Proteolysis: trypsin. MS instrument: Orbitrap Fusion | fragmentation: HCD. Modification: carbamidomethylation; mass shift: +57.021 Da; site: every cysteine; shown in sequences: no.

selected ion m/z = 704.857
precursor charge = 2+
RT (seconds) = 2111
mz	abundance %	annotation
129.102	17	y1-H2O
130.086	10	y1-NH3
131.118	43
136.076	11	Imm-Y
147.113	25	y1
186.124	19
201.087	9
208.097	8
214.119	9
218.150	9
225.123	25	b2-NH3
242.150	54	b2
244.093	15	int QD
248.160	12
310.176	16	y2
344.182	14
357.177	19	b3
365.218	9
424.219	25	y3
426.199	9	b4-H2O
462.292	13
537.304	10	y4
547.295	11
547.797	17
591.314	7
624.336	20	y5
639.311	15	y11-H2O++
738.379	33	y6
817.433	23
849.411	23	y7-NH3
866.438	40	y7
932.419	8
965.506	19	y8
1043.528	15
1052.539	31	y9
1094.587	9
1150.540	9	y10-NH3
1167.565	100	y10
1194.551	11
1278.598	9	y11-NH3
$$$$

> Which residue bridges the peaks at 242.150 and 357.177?
A difference of 115.027 is observed; it matches aspartate (D), residue mass 115.027.

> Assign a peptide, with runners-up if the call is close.
LQDSVQNSLNYK 0.99

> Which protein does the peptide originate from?
Uncharacterized protein (SMUL_1041, A0AA86AMG5, Sulfurospirillum multivorans), residues 5 to 16.

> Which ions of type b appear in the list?
b2 and b3.